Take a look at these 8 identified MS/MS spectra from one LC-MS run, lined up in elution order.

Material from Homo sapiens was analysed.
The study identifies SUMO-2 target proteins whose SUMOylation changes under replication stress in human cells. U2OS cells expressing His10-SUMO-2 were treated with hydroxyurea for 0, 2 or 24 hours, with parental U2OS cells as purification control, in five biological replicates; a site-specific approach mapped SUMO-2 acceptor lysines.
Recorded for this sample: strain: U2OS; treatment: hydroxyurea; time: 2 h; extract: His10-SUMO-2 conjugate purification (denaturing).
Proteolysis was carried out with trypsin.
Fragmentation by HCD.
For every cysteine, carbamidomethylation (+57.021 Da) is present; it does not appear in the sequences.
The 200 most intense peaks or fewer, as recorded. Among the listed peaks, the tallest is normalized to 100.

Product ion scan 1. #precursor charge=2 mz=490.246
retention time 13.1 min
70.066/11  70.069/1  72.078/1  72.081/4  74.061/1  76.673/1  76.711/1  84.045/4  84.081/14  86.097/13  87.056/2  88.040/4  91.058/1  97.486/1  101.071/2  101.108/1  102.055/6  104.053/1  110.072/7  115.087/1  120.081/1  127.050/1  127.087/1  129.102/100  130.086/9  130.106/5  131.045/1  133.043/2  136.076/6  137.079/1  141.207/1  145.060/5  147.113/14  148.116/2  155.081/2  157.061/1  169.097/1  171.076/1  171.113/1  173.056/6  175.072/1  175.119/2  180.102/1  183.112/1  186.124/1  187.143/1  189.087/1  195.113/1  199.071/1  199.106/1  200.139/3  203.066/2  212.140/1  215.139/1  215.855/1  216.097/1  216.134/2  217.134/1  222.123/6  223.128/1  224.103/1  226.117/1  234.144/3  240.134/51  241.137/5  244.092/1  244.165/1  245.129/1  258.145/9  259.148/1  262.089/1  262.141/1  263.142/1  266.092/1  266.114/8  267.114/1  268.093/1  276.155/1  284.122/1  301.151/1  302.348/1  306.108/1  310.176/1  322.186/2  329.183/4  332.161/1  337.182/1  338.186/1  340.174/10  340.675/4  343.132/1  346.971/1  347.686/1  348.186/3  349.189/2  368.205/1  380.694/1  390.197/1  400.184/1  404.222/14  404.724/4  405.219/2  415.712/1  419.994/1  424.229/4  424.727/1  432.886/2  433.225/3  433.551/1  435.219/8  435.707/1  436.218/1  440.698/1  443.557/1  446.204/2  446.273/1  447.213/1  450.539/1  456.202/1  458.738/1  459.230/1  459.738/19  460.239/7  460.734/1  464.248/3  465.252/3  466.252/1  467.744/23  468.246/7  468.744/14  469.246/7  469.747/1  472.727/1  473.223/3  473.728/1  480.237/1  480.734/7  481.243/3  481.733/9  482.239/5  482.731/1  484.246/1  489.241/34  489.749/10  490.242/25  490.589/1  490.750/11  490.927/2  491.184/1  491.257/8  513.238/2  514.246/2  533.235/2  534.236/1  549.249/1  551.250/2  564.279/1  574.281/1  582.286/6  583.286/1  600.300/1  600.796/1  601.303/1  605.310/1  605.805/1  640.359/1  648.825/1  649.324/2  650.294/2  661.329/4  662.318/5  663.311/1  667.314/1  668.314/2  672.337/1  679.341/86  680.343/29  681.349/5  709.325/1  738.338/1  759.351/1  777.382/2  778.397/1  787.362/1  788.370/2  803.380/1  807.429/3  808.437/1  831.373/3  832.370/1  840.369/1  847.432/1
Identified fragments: 147.113 (y1), 234.144 (y2), 348.186 (y3), 435.219 (y4), 582.286 (y5), 679.341 (y6), 340.174 (y6++), 807.429 (y7), 404.222 (y7++), 173.056 (b1), 301.151 (b2), 129.102 (y1-H2O), 130.086 (y1-NH3), 216.134 (y2-H2O), 564.279 (y5-H2O), 661.329 (y6-H2O), 662.318 (y6-NH3), 284.122 (b2-NH3), 145.060 (a1), 481.243 (p-H2O++), 481.733 (p-NH3++), 490.242 (p++), 332.161 (int. PFS), 446.204 (int. PFSN), 533.235 (int. PFSNS), 70.066 (immonium P), 84.045 (immonium E-H2O), 84.081 (immonium K-NH3), 87.056 (immonium N), 101.108 (immonium K), 102.055 (immonium E), 120.081 (immonium F), 130.106 (y1-H2O isotope), 148.116 (y1 isotope), 340.675 (y6++ isotope), 404.724 (y7++ isotope), 436.218 (y4 isotope), 482.239 (p-NH3++ isotope), 534.236 (int. PFSNS isotope), 583.286 (y5 isotope), 680.343 (y6 isotope), 681.349 (y6 2nd isotope), 808.437 (y7 isotope)
Possible sequences:
1) [Carbamyl]-EKPFSNSK, confident, 99%
Calculated monoisotopic mass: 978.4771 Da
Precursor neutral mass: 978.477 Da
Stretches of unproven order: none

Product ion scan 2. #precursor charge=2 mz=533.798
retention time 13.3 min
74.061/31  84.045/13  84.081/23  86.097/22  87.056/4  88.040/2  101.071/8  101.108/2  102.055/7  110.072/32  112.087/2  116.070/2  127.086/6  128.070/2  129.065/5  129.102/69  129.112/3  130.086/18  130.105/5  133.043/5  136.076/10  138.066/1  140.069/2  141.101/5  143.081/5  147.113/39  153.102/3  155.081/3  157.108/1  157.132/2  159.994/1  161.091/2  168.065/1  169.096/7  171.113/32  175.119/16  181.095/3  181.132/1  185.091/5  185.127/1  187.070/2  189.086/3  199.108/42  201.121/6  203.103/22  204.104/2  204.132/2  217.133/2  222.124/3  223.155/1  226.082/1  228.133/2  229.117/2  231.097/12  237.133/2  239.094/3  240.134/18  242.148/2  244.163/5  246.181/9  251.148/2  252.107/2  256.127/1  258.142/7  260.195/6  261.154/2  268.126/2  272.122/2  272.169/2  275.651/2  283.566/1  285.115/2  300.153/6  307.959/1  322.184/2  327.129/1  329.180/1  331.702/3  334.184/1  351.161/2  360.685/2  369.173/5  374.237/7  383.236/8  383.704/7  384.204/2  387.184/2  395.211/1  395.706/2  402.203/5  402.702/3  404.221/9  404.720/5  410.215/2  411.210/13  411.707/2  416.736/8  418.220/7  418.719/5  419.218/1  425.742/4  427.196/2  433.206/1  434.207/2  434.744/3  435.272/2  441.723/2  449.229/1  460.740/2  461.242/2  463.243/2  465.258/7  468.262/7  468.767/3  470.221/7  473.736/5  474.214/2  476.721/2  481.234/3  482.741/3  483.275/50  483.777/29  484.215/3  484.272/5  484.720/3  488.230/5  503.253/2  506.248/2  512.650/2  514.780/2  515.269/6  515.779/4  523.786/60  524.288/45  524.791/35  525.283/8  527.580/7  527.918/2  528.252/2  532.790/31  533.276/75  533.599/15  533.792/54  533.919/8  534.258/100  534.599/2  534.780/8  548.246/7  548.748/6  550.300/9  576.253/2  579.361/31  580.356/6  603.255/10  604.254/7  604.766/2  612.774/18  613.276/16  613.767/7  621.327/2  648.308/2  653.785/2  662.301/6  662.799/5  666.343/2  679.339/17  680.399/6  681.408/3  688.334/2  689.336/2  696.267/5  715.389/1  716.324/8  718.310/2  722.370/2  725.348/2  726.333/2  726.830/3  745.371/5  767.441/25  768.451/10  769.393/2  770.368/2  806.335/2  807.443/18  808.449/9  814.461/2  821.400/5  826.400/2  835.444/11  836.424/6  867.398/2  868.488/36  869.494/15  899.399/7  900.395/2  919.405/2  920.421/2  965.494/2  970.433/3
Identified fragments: 147.113 (y1), 246.181 (y2), 383.236 (y3), 579.361 (y5), 680.399 (y6), 767.441 (y7), 868.488 (y8), 434.744 (y8++), 483.275 (y9++), 199.108 (b2), 300.153 (b3), 387.184 (b4), 488.230 (b5), 821.400 (b8), 411.210 (b8++), 460.740 (b9++), 129.102 (y1-H2O), 130.086 (y1-NH3), 331.702 (y6-H2O++), 425.742 (y8-H2O++), 181.095 (b2-H2O), 369.173 (b4-H2O), 470.221 (b5-H2O), 666.343 (b7-H2O), 402.203 (b8-H2O++), 74.061 (a1), 171.113 (a2), 525.283 (p-NH3++), 161.091 (int. TS-CO), 189.086 (int. TS), 237.133 (int. VH), 334.184 (int. PVH), 84.081 (immonium K-NH3), 101.108 (immonium K), 110.072 (immonium H), 130.105 (y1-H2O isotope), 402.702 (b8-H2O++ isotope), 461.242 (b9++ isotope), 483.777 (y9++ isotope), 681.408 (y6 isotope), 768.451 (y7 isotope), 869.494 (y8 isotope)
Possible sequences:
1) TPTSTPVHVK, confident, 99%
Calculated monoisotopic mass: 1065.5819 Da
Precursor neutral mass: 1065.581 Da
Stretches of unproven order: P6-V7

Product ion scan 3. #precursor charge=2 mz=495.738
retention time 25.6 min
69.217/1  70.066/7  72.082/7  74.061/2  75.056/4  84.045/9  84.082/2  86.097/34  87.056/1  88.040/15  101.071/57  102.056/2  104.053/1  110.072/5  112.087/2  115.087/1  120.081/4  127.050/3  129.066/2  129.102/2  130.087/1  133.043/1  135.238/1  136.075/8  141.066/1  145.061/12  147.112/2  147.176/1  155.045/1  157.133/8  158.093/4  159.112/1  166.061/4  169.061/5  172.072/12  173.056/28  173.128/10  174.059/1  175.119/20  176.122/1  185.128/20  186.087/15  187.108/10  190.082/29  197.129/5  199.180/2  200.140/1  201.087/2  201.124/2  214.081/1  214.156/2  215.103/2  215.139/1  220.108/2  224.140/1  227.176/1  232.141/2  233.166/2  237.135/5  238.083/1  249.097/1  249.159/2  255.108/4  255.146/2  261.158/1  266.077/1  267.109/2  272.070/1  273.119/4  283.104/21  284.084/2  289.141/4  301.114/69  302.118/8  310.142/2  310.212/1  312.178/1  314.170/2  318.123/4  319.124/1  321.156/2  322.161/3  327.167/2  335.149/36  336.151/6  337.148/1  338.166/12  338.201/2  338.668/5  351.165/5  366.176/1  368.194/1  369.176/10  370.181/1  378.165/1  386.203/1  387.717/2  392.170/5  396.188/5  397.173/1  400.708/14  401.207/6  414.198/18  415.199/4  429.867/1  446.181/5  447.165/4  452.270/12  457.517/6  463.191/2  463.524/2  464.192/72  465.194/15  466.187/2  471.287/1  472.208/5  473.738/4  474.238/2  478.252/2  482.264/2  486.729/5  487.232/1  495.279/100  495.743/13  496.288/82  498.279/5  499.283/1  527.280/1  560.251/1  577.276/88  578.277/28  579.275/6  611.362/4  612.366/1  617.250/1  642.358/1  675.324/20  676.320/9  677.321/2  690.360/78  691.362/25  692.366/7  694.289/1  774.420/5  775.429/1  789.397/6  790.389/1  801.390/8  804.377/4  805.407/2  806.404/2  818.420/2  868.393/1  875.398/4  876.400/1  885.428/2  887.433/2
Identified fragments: 175.119 (y1), 335.149 (y2), 464.192 (y3), 577.276 (y4), 289.141 (y4++), 690.360 (y5), 818.420 (y6), 173.056 (b2), 301.114 (b3), 414.198 (b4), 527.280 (b5), 158.093 (y1-NH3), 318.123 (y2-NH3), 446.181 (y3-H2O), 447.165 (y3-NH3), 560.251 (y4-NH3), 801.390 (y6-NH3), 400.708 (y6-H2O++), 155.045 (b2-H2O), 283.104 (b3-H2O), 284.084 (b3-NH3), 396.188 (b4-H2O), 397.173 (b4-NH3), 88.040 (a1), 145.061 (a2), 273.119 (a3), 386.203 (a4), 486.729 (p-H2O++), 186.087 (int. GQ), 199.180 (int. LI-CO), 227.176 (int. LI), 84.045 (immonium E-H2O), 86.097 (immonium L/I), 101.071 (immonium Q), 102.056 (immonium E), 112.087 (immonium R-NH3), 133.043 (immonium C(cam)), 174.059 (b2 isotope), 176.122 (y1 isotope), 302.118 (b3 isotope), 319.124 (y2-NH3 isotope), 336.151 (y2 isotope), 401.207 (y6-H2O++ isotope), 415.199 (b4 isotope), 465.194 (y3 isotope), 487.232 (p-H2O++ isotope), 578.277 (y4 isotope), 691.362 (y5 isotope), 692.366 (y5 2nd isotope)
Possible sequences:
1) DGQLIECR, confident, 99%
Calculated monoisotopic mass: 989.4600 Da
Precursor neutral mass: 989.461 Da
Stretches of unproven order: D1-G2

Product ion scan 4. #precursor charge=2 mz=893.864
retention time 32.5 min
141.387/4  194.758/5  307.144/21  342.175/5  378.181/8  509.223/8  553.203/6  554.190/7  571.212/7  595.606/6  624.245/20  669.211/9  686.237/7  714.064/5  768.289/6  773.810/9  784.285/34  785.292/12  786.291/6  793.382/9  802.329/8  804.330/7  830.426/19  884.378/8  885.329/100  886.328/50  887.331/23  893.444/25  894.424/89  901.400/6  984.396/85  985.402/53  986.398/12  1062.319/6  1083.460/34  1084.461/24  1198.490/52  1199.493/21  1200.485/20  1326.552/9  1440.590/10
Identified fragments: 307.144 (y2), 378.181 (y3), 509.223 (y4), 624.245 (y5), 784.285 (y6), 885.329 (y7), 984.396 (y8), 1083.460 (y9), 1198.490 (y10), 1326.552 (y11), 1440.590 (y12), 802.329 (b8), 901.400 (b9), 571.212 (b6-NH3), 686.237 (b7-NH3), 884.378 (b9-NH3), 785.292 (y6 isotope), 786.291 (y6 2nd isotope), 886.328 (y7 isotope), 887.331 (y7 2nd isotope), 985.402 (y8 isotope), 986.398 (y8 2nd isotope), 1084.461 (y9 isotope), 1199.493 (y10 isotope)
Possible sequences:
1) GSSNNQDVVTCDMACK isolated at M+1, fairly confident, 90%
Calculated monoisotopic mass: 1784.7128 Da
Precursor neutral mass: 1785.713 Da (M+1 peak)
Stretches of unproven order: G1-N4, C15-K16

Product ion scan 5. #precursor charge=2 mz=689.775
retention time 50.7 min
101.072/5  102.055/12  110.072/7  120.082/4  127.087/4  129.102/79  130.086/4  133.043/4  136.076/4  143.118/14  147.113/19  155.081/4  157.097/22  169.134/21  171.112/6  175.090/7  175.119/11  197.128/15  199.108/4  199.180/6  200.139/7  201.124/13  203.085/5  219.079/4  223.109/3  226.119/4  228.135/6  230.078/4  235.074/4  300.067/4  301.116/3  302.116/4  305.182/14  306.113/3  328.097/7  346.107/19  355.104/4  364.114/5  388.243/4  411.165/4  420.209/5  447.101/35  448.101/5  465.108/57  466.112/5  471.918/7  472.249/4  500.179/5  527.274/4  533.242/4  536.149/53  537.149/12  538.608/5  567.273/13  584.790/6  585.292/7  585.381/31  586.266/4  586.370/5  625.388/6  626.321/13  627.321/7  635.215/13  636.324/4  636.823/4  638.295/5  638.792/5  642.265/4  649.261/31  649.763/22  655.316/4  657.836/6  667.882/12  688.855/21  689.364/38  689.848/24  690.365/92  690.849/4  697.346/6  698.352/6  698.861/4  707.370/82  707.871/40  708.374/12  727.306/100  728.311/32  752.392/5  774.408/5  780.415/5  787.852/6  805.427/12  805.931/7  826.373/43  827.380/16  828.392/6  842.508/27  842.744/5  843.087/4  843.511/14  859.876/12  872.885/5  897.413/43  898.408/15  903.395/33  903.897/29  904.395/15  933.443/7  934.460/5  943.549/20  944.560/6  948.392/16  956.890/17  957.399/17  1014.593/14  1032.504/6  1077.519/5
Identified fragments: 147.113 (y1), 305.182 (y3), 420.209 (y4), 567.273 (y5), 727.306 (y6), 826.373 (y7), 897.413 (y8), 129.102 (y1-H2O), 130.086 (y1-NH3), 133.043 (a1), 306.113 (int. SM[Oxidation]A), 120.082 (immonium F), 728.311 (y6 isotope), 827.380 (y7 isotope), 898.408 (y8 isotope)
Possible sequences:
1) CSSM[Oxidation]AVCFDGTK, confident, 99%
Calculated monoisotopic mass: 1377.5363 Da
Precursor neutral mass: 1377.535 Da
Stretches of unproven order: C1-M4, G10-T11

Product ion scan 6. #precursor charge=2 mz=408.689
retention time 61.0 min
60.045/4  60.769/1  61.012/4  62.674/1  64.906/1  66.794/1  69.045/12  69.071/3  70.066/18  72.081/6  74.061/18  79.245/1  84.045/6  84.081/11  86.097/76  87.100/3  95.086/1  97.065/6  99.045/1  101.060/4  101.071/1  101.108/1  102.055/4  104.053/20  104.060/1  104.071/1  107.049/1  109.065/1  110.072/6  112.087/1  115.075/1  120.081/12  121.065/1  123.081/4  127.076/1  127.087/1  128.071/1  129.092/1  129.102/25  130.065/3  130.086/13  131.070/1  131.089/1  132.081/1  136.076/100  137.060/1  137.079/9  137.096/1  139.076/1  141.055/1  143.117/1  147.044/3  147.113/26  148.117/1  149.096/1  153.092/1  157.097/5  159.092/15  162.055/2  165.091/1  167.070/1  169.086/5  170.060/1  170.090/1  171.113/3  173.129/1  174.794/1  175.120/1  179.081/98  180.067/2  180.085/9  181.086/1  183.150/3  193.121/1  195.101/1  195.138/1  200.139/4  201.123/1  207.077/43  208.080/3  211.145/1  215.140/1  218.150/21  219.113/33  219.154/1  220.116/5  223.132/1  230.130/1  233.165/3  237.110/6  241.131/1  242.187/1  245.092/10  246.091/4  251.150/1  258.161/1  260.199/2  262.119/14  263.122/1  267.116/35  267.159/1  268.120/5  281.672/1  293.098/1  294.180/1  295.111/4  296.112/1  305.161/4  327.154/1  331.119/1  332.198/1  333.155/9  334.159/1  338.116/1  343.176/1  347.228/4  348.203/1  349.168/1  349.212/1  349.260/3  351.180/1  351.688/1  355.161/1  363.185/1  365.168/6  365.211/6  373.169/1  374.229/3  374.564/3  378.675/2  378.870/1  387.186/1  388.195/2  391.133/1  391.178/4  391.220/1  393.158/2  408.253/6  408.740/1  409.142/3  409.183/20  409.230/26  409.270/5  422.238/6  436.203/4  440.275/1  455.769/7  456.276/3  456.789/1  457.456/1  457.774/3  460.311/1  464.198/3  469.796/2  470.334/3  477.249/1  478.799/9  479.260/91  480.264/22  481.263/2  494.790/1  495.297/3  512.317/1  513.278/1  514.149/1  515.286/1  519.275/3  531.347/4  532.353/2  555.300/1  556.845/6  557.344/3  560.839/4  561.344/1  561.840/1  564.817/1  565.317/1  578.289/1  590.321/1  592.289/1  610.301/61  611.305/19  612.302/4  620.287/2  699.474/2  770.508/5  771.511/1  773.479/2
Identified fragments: 147.113 (y1), 218.150 (y2), 422.238 (y4), 479.260 (y5), 610.301 (y6), 207.077 (b1), 338.116 (b2), 129.102 (y1-H2O), 130.086 (y1-NH3), 200.139 (y2-H2O), 201.123 (y2-NH3), 179.081 (a1), 219.113 (int. FA), 246.091 (int. MGG), 262.119 (int. GGF), 333.155 (int. GGFA), 393.158 (int. MGGF), 84.081 (immonium K-NH3), 101.108 (immonium K), 104.053 (immonium M), 120.081 (immonium F), 136.076 (immonium Y), 131.089 (y1-NH3 isotope), 137.079 (immonium Y isotope), 148.117 (y1 isotope), 180.085 (a1 isotope), 181.086 (a1 2nd isotope), 208.080 (b1 isotope), 219.154 (y2 isotope), 220.116 (int. FA isotope), 263.122 (int. GGF isotope), 334.159 (int. GGFA isotope), 480.264 (y5 isotope), 481.263 (y5 2nd isotope), 611.305 (y6 isotope), 612.302 (y6 2nd isotope)
Possible sequences:
1) [Carbamyl]-YMGGFAK, confident, 98%
Calculated monoisotopic mass: 815.3636 Da
Precursor neutral mass: 815.363 Da
Stretches of unproven order: G4-F5

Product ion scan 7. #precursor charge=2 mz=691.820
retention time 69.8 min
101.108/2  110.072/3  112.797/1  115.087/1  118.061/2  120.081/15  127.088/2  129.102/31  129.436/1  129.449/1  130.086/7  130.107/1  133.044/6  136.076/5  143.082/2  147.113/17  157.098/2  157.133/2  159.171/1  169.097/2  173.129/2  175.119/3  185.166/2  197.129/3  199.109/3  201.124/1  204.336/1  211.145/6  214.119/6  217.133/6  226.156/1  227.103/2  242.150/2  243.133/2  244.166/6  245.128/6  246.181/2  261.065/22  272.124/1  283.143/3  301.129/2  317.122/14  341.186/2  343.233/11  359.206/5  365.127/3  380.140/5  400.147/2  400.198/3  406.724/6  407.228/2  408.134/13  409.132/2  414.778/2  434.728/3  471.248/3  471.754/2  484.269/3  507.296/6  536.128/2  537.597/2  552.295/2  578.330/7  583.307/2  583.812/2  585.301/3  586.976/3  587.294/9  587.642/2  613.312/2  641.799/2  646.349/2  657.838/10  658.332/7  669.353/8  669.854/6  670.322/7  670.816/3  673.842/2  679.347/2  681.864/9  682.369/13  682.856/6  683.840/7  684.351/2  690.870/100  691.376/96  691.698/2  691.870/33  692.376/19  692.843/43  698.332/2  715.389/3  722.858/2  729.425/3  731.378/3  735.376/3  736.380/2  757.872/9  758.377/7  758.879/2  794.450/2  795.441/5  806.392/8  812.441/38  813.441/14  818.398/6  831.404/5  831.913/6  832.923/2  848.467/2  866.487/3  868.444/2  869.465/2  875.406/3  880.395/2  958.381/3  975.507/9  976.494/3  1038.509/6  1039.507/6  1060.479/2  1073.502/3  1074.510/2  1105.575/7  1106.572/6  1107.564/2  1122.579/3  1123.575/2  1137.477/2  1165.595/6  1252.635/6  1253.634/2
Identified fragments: 147.113 (y1), 246.181 (y2), 507.296 (y4), 578.330 (y5), 715.389 (y6), 812.441 (y7), 406.724 (y7++), 975.507 (y8), 1122.579 (y9), 261.065 (b2), 408.134 (b3), 129.102 (y1-H2O), 130.086 (y1-NH3), 380.140 (a3), 101.108 (immonium K), 110.072 (immonium H), 120.081 (immonium F), 133.044 (immonium C(cam)), 136.076 (immonium Y), 407.228 (y7++ isotope), 813.441 (y7 isotope), 1123.575 (y9 isotope)
Possible sequences:
1) [Carbamyl]-GCFYPHAFNVK, confident, 99%
Calculated monoisotopic mass: 1381.6237 Da
Precursor neutral mass: 1381.625 Da
Stretches of unproven order: G1-C2, F8-N9
Looks chimeric with: KFGEAIGMGFPVK, 2+, precursor 690.87. Ions: 343.233 (y3), 848.467 (y8), 1038.509 (b10), 1105.575 (y11), 1252.635 (y12)

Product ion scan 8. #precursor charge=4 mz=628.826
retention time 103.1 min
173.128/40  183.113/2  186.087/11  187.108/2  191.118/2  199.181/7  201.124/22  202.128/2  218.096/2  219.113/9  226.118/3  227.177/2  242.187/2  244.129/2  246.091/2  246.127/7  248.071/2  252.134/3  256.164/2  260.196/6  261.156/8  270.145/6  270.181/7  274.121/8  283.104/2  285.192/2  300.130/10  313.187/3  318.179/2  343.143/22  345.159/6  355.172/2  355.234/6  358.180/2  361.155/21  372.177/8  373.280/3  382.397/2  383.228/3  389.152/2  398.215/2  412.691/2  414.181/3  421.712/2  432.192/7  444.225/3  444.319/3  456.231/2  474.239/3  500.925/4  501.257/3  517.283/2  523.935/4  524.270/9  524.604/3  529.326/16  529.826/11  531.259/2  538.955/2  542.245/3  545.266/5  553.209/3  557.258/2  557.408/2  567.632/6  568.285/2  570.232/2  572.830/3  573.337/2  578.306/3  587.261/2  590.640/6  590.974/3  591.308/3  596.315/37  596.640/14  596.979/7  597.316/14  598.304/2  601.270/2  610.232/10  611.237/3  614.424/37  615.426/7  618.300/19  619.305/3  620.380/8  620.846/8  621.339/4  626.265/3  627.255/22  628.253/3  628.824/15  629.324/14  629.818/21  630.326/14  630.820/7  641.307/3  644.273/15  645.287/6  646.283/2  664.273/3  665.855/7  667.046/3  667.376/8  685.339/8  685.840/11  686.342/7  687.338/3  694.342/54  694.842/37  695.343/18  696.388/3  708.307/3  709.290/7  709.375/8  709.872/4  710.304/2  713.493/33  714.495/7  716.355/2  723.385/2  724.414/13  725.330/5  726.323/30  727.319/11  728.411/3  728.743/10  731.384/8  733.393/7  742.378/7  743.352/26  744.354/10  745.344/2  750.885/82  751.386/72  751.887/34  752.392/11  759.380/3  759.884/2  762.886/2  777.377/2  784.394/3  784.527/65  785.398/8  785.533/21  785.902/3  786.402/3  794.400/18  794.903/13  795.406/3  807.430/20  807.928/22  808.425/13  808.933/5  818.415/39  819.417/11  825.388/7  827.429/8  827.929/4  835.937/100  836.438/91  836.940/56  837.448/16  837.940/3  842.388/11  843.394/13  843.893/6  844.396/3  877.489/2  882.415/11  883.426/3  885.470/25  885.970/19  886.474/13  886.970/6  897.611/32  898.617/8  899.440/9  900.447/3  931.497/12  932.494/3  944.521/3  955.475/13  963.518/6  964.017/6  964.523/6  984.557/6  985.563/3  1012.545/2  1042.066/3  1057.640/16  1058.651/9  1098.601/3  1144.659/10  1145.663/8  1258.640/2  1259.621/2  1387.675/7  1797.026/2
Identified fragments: 261.156 (y2), 398.215 (y3), 596.315 (y5), 724.414 (y6), 984.557 (y8), 1098.601 (y9), 1258.640 (y10), 1387.675 (y11), 694.342 (y11++), 750.885 (y12++), 500.925 (y12+++), 807.430 (y13++), 835.937 (y14++), 885.470 (y15++), 963.518 (y17++), 186.087 (b2), 300.130 (b3), 587.261 (b6), 743.352 (b8), 899.440 (b10), 244.129 (y2-NH3), 578.306 (y5-H2O), 685.339 (y11-H2O++), 742.378 (y12-NH3++), 827.429 (y14-NH3++), 283.104 (b3-NH3), 570.232 (b6-NH3), 626.265 (b7-H2O), 726.323 (b8-NH3), 825.388 (b9-NH3), 882.415 (b10-NH3), 628.824 (p++++), 199.181 (int. II-CO), 218.096 (int. NM-CO), 227.177 (int. II), 242.187 (int. LK), 246.091 (int. NM), 256.164 (int. VGV), 270.181 (int. VGI), 313.187 (int. GVGV), 345.159 (int. MGVG), 355.234 (int. VGVV), 501.257 (y12+++ isotope), 597.316 (y5 isotope), 685.840 (y11-H2O++ isotope), 686.342 (y11-H2O++ 2nd isotope), 694.842 (y11++ isotope), 695.343 (y11++ 2nd isotope), 744.354 (b8 isotope), 751.386 (y12++ isotope), 751.887 (y12++ 2nd isotope), 752.392 (y12++ 3rd isotope), 807.928 (y13++ isotope), 808.425 (y13++ 2nd isotope), 808.933 (y13++ 3rd isotope), 827.929 (y14-NH3++ isotope), 836.438 (y14++ isotope), 836.940 (y14++ 2nd isotope), 837.448 (y14++ 3rd isotope), 883.426 (b10-NH3 isotope), 885.970 (y15++ isotope), 886.474 (y15++ 2nd isotope), 886.970 (y15++ 3rd isotope), 900.447 (b10 isotope), 964.017 (y17++ isotope), 964.523 (y17++ 2nd isotope), 985.563 (y8 isotope)
Possible sequences:
1) ANNMGVGVVGIIECNFLKPTHNK, confident, 99%
Calculated monoisotopic mass: 2511.2726 Da
Precursor neutral mass: 2511.275 Da
Stretches of unproven order: A1-N2, M4-V6, G7-V8, F16-L17, P19-T20, N22-K23
Looks chimeric with: VSIDPESNIISIWNNGK, 3+, precursor 629.33. Ions: 187.108 (b2), 318.179 (y3), 618.300 (y5), 731.384 (y6), 818.415 (y7), 842.388 (b8), 931.497 (y8), 955.475 (b9)